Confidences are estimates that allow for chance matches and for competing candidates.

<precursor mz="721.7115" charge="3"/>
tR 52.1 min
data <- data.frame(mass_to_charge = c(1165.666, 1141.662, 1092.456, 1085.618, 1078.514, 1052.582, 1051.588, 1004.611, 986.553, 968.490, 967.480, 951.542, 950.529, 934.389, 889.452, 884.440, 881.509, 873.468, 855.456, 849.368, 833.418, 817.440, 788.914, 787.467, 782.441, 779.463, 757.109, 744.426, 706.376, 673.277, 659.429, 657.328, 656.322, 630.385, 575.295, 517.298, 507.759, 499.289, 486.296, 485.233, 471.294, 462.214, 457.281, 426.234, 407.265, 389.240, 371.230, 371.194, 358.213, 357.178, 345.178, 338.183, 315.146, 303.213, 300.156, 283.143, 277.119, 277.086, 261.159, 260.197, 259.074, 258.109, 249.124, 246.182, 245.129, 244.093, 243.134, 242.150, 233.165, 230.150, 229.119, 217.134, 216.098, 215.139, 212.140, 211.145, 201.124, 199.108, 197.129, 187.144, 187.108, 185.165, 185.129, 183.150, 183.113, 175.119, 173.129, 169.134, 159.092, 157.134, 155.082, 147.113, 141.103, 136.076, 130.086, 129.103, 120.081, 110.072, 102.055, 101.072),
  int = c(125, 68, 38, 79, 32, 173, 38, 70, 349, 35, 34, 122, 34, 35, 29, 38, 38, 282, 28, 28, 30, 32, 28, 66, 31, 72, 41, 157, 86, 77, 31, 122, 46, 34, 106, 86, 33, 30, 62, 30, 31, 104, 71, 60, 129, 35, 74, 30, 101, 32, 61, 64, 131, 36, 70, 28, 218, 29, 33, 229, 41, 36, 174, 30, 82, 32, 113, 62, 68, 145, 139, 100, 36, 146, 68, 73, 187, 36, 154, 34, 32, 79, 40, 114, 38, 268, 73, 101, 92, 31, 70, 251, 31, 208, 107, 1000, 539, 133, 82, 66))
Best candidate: TKDSKLEM[Oxidation]EVLENLQELK [99%]
Elemental formula: C92H159N23O34S
Theoretical neutral mass: 2162.1141 Da
Mass error: -0.6 ppm
Share of listed intensity explained: 34%
Backbone bonds with an ion: 11 of 17
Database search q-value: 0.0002
Protein: Splicing factor YJU2 (YJU2, Q9BW85)
Residues: 141-158
Neutral mass: 2162.113 Da
Residues whose order the peaks leave open: T1-K2, S4-E9
Fragment assignments: 101.072 (imm Q) | 102.055 (imm E) | 129.103 (y1-H2O) | 130.086 (y1-NH3) | 147.113 (y1) | 212.140 (b2-H2O) | 230.150 (b2) | 260.197 (y2) | 345.178 (b3) | 357.178 (int. LEN) | 371.194 (int. LQE) | 371.230 (y3-H2O) | 389.240 (y3) | 485.233 (int. ENLQ) | 499.289 (y4-H2O) | 517.298 (y4) | 630.385 (y5) | 744.426 (y6) | 855.456 (y7-H2O) | 873.468 (y7) | 986.553 (y8) | 1078.514 (b9) | 1085.618 (y9)

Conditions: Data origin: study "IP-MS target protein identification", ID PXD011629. Recorded for this sample: material: SDS-PAGE gel band of immunoprecipitate; treatment: immunoprecipitation with monoclonal antibody; extract: antibody pull-down, in-gel digest. Enzymatic digestion was performed using trypsin. The technique used to fragment the peptides was HCD.